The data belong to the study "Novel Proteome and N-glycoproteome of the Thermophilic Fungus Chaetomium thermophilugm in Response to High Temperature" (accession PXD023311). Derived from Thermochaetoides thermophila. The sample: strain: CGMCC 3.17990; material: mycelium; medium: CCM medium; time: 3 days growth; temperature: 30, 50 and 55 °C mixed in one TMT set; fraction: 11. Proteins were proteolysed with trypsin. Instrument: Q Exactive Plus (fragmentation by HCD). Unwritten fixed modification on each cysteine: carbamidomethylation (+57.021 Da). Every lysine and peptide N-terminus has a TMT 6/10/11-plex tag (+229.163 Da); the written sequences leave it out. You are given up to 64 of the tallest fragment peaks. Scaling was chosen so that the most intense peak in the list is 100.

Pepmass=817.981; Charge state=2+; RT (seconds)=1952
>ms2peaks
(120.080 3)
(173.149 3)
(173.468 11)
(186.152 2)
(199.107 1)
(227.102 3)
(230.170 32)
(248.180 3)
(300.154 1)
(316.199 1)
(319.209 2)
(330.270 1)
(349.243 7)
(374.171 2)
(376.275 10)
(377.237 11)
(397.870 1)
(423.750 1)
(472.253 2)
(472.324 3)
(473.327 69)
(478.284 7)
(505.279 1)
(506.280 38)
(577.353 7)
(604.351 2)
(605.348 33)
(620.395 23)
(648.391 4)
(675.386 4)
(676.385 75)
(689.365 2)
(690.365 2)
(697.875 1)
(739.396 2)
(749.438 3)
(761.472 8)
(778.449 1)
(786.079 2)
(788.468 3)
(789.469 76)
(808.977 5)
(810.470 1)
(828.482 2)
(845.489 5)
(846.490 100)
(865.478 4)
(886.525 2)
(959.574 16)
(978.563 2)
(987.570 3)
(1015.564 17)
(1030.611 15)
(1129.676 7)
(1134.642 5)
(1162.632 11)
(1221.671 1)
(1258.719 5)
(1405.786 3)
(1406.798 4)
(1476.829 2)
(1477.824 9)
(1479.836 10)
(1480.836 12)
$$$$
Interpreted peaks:
120.080 → immonium F
199.107 → int. PE-CO
227.102 → int. PE
230.170 → intact tag
300.154 → int. EVA
349.243 → a1
374.171 → int. PEF
376.275 → y1
377.237 → b1
423.750 → y5^2
473.327 → y2
478.284 → a2
506.280 → b2
577.353 → a3
605.348 → b3
620.395 → y3
648.391 → a4
676.385 → b4
749.438 → y4
761.472 → a5
789.469 → b5
808.977 → precursor-H2O^2
828.482 → y5-H2O
846.490 → y5
886.525 → b6
959.574 → y6
987.570 → a7
1015.564 → b7
1030.611 → y7
1129.676 → y8
1134.642 → a8
1162.632 → b8
1258.719 → y9
Putative IDs:
1) FEVALPEFPK (0.99)
Mods: only the fixed ones | Share of listed intensity explained: 86% | Bond coverage: 9 of 9 | Organism: Chaetomium thermophilum | Neutral mass: 1633.947 Da | Residues the ladder does not order: none